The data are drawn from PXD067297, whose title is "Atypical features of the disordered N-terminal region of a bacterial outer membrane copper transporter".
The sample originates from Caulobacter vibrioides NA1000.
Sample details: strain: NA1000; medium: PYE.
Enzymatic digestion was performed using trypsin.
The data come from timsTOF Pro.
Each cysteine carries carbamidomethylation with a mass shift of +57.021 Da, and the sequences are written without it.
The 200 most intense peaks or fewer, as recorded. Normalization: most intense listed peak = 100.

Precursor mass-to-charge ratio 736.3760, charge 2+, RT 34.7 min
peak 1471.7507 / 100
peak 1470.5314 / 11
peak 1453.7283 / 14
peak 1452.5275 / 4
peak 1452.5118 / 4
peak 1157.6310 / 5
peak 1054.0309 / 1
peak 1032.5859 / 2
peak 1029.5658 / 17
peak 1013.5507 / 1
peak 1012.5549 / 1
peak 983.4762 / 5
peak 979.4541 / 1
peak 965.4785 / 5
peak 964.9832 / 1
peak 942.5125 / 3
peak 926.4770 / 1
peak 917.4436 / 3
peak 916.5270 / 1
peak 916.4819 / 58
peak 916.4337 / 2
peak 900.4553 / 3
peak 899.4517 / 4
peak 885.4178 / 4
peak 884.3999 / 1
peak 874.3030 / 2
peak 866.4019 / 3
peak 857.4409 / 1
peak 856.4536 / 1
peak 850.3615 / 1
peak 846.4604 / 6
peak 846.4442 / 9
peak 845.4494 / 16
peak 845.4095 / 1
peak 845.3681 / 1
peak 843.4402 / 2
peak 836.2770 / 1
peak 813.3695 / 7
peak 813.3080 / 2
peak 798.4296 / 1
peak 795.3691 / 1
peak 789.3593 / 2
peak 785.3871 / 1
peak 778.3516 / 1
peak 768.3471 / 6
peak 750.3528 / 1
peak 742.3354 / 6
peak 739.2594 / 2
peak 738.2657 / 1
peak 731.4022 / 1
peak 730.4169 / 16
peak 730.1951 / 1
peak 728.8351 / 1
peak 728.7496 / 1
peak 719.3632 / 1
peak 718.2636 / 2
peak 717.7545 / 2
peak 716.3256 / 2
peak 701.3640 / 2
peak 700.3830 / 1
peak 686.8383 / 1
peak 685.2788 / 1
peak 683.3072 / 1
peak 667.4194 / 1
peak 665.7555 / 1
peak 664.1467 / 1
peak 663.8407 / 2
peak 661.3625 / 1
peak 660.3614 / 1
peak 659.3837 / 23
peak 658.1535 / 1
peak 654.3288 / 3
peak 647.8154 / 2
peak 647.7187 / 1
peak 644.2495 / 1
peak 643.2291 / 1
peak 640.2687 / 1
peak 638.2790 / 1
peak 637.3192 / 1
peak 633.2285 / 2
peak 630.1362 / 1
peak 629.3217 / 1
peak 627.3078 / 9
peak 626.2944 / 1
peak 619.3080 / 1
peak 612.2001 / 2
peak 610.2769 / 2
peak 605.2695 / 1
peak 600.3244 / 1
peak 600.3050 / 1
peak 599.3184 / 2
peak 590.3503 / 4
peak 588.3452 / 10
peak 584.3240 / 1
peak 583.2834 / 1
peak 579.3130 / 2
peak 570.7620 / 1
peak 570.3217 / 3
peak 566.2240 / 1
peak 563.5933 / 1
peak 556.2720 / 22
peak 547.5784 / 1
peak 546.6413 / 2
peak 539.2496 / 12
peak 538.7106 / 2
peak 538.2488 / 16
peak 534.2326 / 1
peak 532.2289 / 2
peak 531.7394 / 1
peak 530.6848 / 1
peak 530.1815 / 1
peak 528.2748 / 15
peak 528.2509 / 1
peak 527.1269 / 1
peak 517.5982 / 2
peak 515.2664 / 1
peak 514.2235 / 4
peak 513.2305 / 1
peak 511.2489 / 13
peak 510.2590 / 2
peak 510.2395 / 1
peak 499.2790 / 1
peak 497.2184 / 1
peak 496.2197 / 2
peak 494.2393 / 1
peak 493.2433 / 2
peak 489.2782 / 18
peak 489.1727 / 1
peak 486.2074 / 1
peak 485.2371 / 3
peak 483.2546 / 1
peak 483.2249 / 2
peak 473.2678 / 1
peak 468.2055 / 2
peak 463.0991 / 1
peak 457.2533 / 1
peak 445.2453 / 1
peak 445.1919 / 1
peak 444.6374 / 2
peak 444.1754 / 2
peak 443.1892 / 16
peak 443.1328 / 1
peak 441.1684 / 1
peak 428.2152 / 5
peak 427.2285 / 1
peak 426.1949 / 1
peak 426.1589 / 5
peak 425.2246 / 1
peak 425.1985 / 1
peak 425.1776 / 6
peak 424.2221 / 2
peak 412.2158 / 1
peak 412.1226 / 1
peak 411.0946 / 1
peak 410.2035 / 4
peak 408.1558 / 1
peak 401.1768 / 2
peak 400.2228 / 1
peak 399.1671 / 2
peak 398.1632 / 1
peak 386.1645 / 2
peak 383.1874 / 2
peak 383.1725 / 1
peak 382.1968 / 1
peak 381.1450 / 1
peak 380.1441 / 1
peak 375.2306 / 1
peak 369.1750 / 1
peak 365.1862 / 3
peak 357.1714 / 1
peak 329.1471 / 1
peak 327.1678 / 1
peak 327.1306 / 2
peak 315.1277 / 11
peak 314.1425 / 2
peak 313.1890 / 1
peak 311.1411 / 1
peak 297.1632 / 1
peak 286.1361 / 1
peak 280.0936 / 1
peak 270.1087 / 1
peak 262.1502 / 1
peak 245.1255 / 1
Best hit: AGADQIADAAVNLSR
Assignment confidence: high
Monoisotopic mass: 1470.7427 Da | Matched intensity: 58% | Bond coverage: 10 of 14 | From protein: Methyl-accepting chemotaxis protein (CCNA_02940, A0A0H3CDH7) | Residues: 283-297 | Measured neutral mass: 1470.737 Da
What each peak is:
245.1255  y2-17
262.1502  y2
313.1890  int. QIA
315.1277  b4
329.1471  int. ADAA
375.2306  y3
425.1776  b5-18
426.1589  b5-17
428.2152  int. ADQI
443.1892  b5
489.2782  y4
528.2748  a6
556.2720  b6
579.3130  y11(2+)
588.3452  y5
610.2769  b7-17
627.3078  b7
659.3837  y6
663.8407  y13-17(2+)
730.4169  y7
742.3354  b8
795.3691  b9-18
813.3695  b9
845.4494  y8
846.4604  y8+i
866.4019  b10-18
884.3999  b10
899.4517  y9-17
900.4553  y9-17+i
916.4819  y9
965.4785  b11-18
983.4762  b11
1012.5549  y10-17
1029.5658  y10
1157.6310  y11
1471.7507  p